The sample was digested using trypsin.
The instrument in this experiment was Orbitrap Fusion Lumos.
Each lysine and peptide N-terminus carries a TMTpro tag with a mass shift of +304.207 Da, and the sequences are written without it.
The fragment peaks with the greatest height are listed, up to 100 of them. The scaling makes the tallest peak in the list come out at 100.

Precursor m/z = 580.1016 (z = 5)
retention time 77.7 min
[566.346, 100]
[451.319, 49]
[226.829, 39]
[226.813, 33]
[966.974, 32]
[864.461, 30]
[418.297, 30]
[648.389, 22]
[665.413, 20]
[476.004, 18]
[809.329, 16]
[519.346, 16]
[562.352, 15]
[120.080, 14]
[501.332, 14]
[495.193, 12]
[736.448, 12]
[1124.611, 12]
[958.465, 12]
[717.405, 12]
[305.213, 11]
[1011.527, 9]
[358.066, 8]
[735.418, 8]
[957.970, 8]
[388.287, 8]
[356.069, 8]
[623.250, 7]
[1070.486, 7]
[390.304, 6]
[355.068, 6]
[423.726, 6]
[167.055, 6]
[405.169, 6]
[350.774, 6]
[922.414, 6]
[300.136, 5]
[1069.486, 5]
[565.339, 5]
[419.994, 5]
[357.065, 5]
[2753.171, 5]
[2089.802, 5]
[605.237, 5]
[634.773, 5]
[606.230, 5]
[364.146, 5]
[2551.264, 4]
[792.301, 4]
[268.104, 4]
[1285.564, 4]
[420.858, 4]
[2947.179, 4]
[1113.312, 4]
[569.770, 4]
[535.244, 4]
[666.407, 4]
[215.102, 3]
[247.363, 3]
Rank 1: ITESEFLWQHNQDPMAVDK [very strong, 99%]
Modified residues: only the fixed ones | Chemical formula: C117[13C]14H200N28[15N]4O39S | Theoretical neutral mass: 2895.4722 Da | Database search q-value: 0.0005 | Measured neutral mass: 2895.472 Da
Identified fragments: y1 +K = 451.319; y2 +D = 566.346; y3 +V = 665.413; y4 +A = 736.448; b1 +I = 418.297; b2 +T = 519.346; b3 +E = 648.389; b4 +S = 735.418; b5 +E = 864.461; b6 +F = 1011.527; b7 +L = 1124.611; b13^2+ = 966.974; b2-H2O = 501.332; b4-H2O = 717.405; b13-H2O^2+ = 957.970; b13-NH3^2+ = 958.465; a1 = 390.304; int VD = 215.102; int PMA = 300.136; int HNQD = 495.193; imm. F = 120.080; whole tag = 305.213